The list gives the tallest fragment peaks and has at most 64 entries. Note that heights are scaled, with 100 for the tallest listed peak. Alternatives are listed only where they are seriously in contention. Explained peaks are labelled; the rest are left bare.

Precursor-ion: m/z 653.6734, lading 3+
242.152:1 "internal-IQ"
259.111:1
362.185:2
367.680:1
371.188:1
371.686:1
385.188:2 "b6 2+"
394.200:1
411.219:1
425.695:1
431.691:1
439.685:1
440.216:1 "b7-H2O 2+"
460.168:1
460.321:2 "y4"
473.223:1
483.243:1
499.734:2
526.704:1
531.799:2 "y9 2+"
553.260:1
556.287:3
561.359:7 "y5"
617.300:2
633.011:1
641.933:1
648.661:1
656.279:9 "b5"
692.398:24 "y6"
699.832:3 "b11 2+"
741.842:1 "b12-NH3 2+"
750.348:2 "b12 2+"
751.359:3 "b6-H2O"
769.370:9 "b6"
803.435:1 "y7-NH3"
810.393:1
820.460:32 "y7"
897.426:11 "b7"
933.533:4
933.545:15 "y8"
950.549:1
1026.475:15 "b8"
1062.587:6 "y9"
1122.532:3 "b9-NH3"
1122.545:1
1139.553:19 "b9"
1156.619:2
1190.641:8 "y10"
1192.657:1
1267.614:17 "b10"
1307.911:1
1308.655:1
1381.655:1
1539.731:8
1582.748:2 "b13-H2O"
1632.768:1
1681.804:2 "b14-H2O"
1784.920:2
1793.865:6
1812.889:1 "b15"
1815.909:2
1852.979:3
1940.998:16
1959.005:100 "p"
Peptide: GHC[Carbamidomethyl]SK[hydroxyisobutyryl]IQELQMTTVLK - 0.90
PTMs: carbamidomethylation on C3 and hydroxyisobutyrylation on K5 | Calculated mass: 1957.9965 Da | Share of listed intensity explained: 79% | Bond coverage: 9 of 15 | Species: Mus musculus | Stretches of unproven order: G1-K5, T13-L15

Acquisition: Taxonomy: Mus musculus. Recorded for this sample: material: kidney. Proteins were proteolysed with trypsin. Instrument used: timsTOF Pro. Fragments with a clear isotope pattern were recalculated as singly charged ions.